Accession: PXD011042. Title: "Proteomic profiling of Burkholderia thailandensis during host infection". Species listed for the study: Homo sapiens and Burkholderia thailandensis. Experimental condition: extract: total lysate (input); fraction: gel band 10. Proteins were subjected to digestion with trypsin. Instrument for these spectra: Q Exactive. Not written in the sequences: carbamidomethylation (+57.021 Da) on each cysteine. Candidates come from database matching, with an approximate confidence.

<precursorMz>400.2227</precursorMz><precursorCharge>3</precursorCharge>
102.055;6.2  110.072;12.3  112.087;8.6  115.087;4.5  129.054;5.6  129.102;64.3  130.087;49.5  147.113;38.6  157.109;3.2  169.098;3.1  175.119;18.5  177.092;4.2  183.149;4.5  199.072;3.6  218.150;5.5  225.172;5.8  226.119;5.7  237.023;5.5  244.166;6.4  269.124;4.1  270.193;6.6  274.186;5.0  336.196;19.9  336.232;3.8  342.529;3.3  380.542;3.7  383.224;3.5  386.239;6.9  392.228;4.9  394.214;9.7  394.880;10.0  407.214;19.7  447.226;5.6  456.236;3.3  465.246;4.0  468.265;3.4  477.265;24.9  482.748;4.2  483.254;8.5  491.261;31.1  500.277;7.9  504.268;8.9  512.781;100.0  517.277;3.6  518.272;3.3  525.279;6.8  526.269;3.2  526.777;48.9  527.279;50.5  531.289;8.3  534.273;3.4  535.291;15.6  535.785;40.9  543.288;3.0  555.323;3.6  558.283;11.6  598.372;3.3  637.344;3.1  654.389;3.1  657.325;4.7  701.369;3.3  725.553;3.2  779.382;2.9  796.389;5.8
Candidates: {"RIEEERPAAK": "99%"}
Modifications: none
Chemical formula: C50H87N17O17
Intensity explained: 63%
Bonds covered: 6 of 9
Source protein: Gst-related protein (C7S16_2266, A0AAW9CZB7)
Position in protein: 192-201
Protein's organism: Burkholderia thailandensis
Order not shown by the fragments: R1-I2, P7-A8
Fragment annotation: y9-H2O²⁺ at 512.781; y1-H2O at 129.102; b9²⁺ 13C at 527.279; y1-NH3 at 130.087; b9²⁺ at 526.777; y1 at 147.113; b8²⁺ at 491.261; y6²⁺ at 336.196; b6²⁺ at 407.214; prec-H2O³⁺ at 394.214; immonium R-NH3 at 112.087; y4 at 386.239; b2 at 270.193; immonium E at 102.055; b6-NH3 at 796.389; b7-NH3²⁺ at 447.226; y2 at 218.150; b5 at 657.325; b8-NH3²⁺ at 482.748; y8²⁺ at 465.246; y8-H2O²⁺ at 456.236; b9-NH3²⁺ at 518.272; internal PA at 169.098